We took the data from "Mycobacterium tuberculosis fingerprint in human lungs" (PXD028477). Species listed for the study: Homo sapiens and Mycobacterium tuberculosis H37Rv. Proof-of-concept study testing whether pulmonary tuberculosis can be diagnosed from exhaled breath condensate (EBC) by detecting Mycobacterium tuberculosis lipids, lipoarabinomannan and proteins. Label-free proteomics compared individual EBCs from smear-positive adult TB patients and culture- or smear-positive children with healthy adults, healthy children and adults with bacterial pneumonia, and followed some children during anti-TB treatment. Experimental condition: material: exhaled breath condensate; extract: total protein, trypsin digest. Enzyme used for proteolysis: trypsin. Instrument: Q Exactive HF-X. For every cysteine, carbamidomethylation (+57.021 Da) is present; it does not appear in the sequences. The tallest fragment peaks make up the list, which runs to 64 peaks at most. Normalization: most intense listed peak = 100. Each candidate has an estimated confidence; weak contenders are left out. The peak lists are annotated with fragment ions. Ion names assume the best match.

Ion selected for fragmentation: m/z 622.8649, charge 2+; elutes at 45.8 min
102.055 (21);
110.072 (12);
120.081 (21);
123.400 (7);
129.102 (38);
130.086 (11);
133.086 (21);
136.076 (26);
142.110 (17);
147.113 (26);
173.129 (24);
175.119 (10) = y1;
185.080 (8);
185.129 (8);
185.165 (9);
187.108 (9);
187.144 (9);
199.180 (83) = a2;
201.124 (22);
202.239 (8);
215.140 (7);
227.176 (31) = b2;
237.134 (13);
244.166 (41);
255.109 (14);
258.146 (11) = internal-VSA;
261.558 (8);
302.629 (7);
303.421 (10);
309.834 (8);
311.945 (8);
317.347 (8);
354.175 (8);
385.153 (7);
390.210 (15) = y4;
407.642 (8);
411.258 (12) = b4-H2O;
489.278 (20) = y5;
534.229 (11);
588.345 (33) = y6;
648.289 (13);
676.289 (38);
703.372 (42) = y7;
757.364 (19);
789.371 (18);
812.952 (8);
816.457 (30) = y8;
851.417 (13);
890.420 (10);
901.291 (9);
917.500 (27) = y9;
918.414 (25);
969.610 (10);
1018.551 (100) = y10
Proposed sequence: IITTLDVVSAGR
Assignment confidence: 99%
PTMs: none; Monoisotopic mass: 1243.7136 Da; Precursor mass error: +1.3 ppm; Explained intensity: 40%; Neutral mass: 1243.715 Da